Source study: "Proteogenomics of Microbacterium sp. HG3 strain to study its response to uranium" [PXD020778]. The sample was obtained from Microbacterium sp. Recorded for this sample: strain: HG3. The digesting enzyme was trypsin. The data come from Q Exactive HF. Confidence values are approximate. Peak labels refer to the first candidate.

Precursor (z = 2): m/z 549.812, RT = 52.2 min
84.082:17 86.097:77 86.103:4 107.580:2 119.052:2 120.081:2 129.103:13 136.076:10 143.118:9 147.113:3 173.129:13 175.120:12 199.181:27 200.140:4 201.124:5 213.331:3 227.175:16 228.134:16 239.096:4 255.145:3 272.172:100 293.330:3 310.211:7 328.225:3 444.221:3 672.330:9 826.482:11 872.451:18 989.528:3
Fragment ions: y(1) = 175.120 | y(2) = 272.172 | y(4) = 444.221 | y(6) = 672.330 | y(8) = 872.451 | b(2) = 227.175 | b(3) = 328.225 | y(2)-NH3 = 255.145 | b(3)-H2O = 310.211 | a(2) = 199.181 | int. TV-CO = 173.129 | int. TV = 201.124 | immonium L/I = 86.097
Peptide call: ILTVLDGDPR
Assignment confidence: very high
Not ruled out: none
Explained intensity: 73%
Backbone bonds with an ion: 6 of 9
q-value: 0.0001
Measured neutral mass: 1097.609 Da
Order taken from the database: L5-D6, G7-D8